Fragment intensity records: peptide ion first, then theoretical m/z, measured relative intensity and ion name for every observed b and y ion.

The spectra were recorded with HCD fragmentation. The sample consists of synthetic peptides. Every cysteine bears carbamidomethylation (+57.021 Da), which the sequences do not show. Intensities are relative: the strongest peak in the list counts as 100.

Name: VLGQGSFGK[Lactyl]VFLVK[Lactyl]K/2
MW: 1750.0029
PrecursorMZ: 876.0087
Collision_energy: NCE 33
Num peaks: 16
147.113 24 y1
213.160 55 b2
270.181 8 b3
347.229 100 y2
398.240 6 b4
446.297 49 y3
559.381 29 y4
689.362 5 b7
706.450 56 y5
805.518 39 y6
1005.634 14 y7
1062.656 59 y8
1209.724 26 y9
1296.756 27 y10
1353.778 53 y11
1538.858 24 y13

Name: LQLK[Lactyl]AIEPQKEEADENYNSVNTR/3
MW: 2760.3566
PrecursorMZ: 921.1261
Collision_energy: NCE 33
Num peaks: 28
175.119 21 y1
242.150 100 b2
276.167 5 y2
355.234 18 b3
390.210 15 y3
489.278 7 y4
555.350 9 b4
576.310 21 y5
626.387 12 b5
690.353 38 y6
739.471 4 b6
834.877 10 y14++
853.416 29 y7
868.514 6 b7
947.432 56 y16++
967.459 32 y8
1011.954 7 y17++
1068.496 5 y18++
1096.502 33 y9
1104.014 18 y19++
1204.072 15 y20++
1211.529 26 y10
1260.614 21 y21++
1282.566 25 y11
1411.608 25 y12
1540.651 29 y13
1668.746 9 y14
1893.857 13 y16

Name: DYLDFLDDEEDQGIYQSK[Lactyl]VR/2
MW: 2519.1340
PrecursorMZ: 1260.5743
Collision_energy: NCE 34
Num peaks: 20
175.119 45 y1
274.187 26 y2
279.098 81 b2
392.182 36 b3
474.303 21 y3
507.209 45 b4
561.336 65 y4
654.277 13 b5
689.394 44 y5
767.361 7 b6
852.457 100 y6
965.541 19 y7
1022.563 69 y8
1150.621 60 y9
1265.648 33 y10
1394.691 27 y11
1523.734 26 y12
1638.761 20 y13
1753.787 30 y14
1866.872 14 y15

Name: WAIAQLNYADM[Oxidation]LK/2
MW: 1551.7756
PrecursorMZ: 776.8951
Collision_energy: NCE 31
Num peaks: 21
147.113 25 y1
258.124 100 b2
260.197 2 y2
371.208 40 b3
407.232 12 y3
442.245 4 b4
492.247 1 y8++
522.259 6 y4
570.303 5 b5
591.795 1 y10++
593.296 13 y5
683.388 3 b6
756.360 11 y6
870.403 17 y7
983.487 19 y8
1031.531 3 b9
1111.545 8 y9
1182.582 34 y10
1293.593 1 b11
1295.666 1 y11
1366.703 5 y12